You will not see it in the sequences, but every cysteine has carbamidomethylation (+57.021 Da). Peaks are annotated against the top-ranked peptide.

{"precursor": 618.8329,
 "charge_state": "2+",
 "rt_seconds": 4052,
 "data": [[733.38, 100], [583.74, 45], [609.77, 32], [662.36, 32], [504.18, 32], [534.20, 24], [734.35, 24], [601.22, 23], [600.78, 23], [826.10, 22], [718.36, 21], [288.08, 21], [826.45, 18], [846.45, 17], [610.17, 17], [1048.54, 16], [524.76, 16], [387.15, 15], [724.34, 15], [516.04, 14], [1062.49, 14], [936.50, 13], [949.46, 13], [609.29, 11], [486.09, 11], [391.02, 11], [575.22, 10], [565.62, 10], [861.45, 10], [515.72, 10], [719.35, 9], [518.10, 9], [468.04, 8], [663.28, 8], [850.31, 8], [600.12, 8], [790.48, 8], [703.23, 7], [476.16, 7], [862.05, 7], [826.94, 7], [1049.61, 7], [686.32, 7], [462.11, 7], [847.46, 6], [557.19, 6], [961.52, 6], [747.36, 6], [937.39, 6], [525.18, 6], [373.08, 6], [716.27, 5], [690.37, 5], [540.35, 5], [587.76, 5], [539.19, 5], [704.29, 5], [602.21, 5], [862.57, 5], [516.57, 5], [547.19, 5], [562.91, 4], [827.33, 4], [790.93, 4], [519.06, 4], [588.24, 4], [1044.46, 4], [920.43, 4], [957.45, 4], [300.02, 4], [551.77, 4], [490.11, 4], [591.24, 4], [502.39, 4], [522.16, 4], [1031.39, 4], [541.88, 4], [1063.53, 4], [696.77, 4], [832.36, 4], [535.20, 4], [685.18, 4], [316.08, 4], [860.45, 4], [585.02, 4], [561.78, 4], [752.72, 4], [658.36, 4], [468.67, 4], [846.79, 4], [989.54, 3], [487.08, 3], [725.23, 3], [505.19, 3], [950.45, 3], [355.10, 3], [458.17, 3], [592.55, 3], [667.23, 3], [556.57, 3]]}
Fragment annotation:
ion	m/z
y2 +IR	288.08
y3 +V	387.15
y4 +F	534.20
y5 +Q	662.36
y6 +A	733.38
y7 +I	846.45
y8 +D	961.52
y9 +S	1048.54
y9^2+	524.76
b4	391.02
b5 +I	504.18
b6 +A	575.22
b7 +Q	703.23
b8 +F	850.31
b9 +V	949.46
b10 +I	1062.49
b4-H2O	373.08
b5-H2O	486.09
b6-H2O	557.19
b7-H2O	685.18
b7-NH3	686.32
b8-H2O	832.36
b10-H2O	1044.46
parent-H2O^2+	609.77
b5-H2O iso1	487.08
b5 iso1	505.19
y4 iso1	535.20
y5 iso1	663.28
y6 iso1	734.35
b9 iso1	950.45
y9 iso1	1049.61
b10 iso1	1063.53
ID: STSDIAQFVIR (99%)
Modified residues: none
Calculated monoisotopic mass: 1235.6510 Da
Intensity explained: 48%
Precursor neutral mass: 1235.651 Da

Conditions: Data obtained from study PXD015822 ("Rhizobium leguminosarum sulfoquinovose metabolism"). The sample analysed here came from Rhizobium cf. leguminosarum. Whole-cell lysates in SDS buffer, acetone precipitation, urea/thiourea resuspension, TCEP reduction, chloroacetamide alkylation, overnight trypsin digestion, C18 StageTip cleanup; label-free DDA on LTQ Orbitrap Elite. Sample conditions: material: whole cell lysate; treatment: sulfoquinovose. Enzyme used for proteolysis: trypsin. Fragmentation was carried out by CID, with LTQ Orbitrap Elite as the instrument. The fragment scans are low resolution (about ±0.5 m/z).